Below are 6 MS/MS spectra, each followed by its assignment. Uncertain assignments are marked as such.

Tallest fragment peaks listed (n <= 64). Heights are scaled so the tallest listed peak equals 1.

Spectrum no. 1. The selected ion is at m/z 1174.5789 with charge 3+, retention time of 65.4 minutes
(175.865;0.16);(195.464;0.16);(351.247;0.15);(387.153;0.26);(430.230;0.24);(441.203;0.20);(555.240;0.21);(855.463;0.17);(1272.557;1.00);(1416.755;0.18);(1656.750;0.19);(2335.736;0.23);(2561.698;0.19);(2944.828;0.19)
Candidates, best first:
1. GDVDVSVPKLEGDLTGPSVGVEVPDVELEC[+57.0215]PDAK - 60%
Interpreted peaks:
ion	m/z
b4	387.153
y4	430.230
b6-H2O	555.240
y11	1272.557
y15	1656.750

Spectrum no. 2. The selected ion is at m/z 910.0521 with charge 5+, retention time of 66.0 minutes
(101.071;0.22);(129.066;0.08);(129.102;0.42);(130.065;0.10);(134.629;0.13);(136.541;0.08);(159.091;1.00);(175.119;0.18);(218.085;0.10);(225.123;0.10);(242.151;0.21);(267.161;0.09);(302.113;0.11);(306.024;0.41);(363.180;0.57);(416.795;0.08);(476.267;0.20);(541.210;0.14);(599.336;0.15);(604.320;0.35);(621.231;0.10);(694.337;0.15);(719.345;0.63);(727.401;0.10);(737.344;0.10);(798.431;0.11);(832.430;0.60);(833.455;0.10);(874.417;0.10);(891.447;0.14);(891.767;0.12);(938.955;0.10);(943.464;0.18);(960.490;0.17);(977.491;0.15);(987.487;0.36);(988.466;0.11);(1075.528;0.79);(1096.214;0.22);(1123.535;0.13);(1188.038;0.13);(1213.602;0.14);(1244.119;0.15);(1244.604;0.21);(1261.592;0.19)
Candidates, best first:
1. KIEDLGAAM[+15.9949]EEALILDNKYTEHSTVGLAQQWDQLDQLGMR - 90%
Calculated monoisotopic mass: 4545.2156 Da | Share of listed intensity explained: 54% | Cleavages seen: 12 of 39
Interpreted peaks:
ion	m/z
imm(Q)	101.071
internal GA	129.066
imm(W)	159.091
y1	175.119
internal QL	242.151
internal WD	302.113
y3	363.180
y4	476.267
b5	599.336
y5	604.320
b13++	694.337
y6	719.345
b7	727.401
b8	798.431
y7	832.430
y8-NH3	943.464
y8	960.490
b18-NH3++	977.491
y10	1261.592

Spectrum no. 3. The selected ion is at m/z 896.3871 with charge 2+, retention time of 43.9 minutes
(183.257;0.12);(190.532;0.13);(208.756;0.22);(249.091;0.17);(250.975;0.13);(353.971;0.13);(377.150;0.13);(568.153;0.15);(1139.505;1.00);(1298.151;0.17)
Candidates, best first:
1. TM[+15.9949]QFEPSTAVYDAC[+57.0215]R - 60%
Interpreted peaks:
ion	m/z
b2	249.091
b3	377.150
y10	1139.505

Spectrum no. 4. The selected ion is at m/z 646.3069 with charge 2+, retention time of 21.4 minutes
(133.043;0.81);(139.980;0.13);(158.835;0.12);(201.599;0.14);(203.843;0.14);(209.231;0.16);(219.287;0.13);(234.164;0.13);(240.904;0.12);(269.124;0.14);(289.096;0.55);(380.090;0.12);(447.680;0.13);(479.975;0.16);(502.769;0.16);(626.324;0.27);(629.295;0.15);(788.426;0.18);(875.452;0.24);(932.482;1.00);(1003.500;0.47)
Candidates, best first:
1. GAC[+57.0215]AGSEDAVKAR - 90%
Calculated monoisotopic mass: 1290.5986 Da | Share of listed intensity explained: 60% | Cleavages seen: 4 of 12
Interpreted peaks:
ion	m/z
imm(C(cam))	133.043
b3	289.096
y7	788.426
y8	875.452
y9	932.482
y10	1003.500

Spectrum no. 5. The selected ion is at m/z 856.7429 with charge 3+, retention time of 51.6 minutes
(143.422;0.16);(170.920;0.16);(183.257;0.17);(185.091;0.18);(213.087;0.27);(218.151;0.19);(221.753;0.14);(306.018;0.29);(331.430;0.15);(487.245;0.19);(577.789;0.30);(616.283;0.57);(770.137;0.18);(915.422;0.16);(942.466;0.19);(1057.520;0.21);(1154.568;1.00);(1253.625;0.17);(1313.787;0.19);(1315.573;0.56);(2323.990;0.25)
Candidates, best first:
1. ADVDVSGPKMDAEVPDVNIEGPDAK - 90%
Calculated monoisotopic mass: 2567.2061 Da | Share of listed intensity explained: 64% | Cleavages seen: 6 of 24
Interpreted peaks:
ion	m/z
internal PD-CO	185.091
internal PD	213.087
y2	218.151
y5	487.245
y11++	577.789
y6	616.283
y10	1057.520
y11	1154.568
y12	1253.625
b13	1315.573

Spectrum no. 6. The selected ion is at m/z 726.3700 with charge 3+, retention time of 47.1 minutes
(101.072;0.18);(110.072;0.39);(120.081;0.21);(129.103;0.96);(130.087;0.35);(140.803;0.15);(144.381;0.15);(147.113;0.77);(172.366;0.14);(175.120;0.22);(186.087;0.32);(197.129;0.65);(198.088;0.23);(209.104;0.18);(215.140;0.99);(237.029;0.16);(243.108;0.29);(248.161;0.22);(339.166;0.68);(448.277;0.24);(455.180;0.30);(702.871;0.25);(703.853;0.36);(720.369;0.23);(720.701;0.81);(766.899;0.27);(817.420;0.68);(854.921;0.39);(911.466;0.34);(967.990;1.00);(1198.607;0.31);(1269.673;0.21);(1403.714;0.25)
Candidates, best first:
1. QNLLSQSHAYQQFLRDTK - 90%
Calculated monoisotopic mass: 2176.1025 Da | Share of listed intensity explained: 61% | Cleavages seen: 8 of 17
Interpreted peaks:
ion	m/z
a1	101.072
imm(H)	110.072
imm(F)	120.081
y1-H2O	129.103
y1-NH3	130.087
y1	147.113
internal HA	209.104
b2	243.108
y2	248.161
b3-NH3	339.166
y11++	703.853
precursor-H2O+++	720.369
precursor-NH3+++	720.701
y14++	854.921
y15++	911.466
y16++	967.990
y9	1198.607
y10	1269.673

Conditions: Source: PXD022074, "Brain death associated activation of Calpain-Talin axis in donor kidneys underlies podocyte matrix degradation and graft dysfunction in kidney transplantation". The sample analysed here came from Homo sapiens. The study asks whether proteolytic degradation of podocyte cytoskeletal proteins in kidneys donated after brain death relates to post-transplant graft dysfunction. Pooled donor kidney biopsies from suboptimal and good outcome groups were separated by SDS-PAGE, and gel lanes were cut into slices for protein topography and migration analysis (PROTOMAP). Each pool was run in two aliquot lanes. Proteolysis was carried out with trypsin. The data come from Q Exactive HF.